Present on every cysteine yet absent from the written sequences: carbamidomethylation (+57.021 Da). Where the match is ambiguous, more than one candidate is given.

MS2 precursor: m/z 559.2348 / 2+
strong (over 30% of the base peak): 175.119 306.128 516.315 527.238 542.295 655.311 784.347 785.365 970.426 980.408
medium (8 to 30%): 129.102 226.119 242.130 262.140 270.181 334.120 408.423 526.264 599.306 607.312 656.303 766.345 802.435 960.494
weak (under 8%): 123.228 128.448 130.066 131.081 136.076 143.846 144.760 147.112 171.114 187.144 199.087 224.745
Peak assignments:
- 784.347: y6+
- 655.311: y5+
- 306.128: a2+
- 527.238: precursor-CH4SO++
- 970.426: y7+
- 175.119: y1+
- 526.264: y4+
- 766.345: y6-H2O+
- 334.120: b2+
- 136.076: Imm-Y
Top hit: M(ox)WEETSYR
Reliability: 0.99
Precursor mass error: +0.4 ppm; Intensity explained: 49%; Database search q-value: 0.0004; Measured neutral mass: 1116.455 Da

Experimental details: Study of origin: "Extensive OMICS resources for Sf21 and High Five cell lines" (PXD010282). Organisms in this study: Spodoptera frugiperda and Trichoplusia ni. Sample details: strain: High Five; material: cells; extract: tryptic peptides, high pH reversed-phase prefractionated; method: MaxQuant Andromeda peak list, HCD FTMS. The sample was digested using trypsin. Processing: isotope clusters collapsed and converted to charge 1; other peaks left as measured.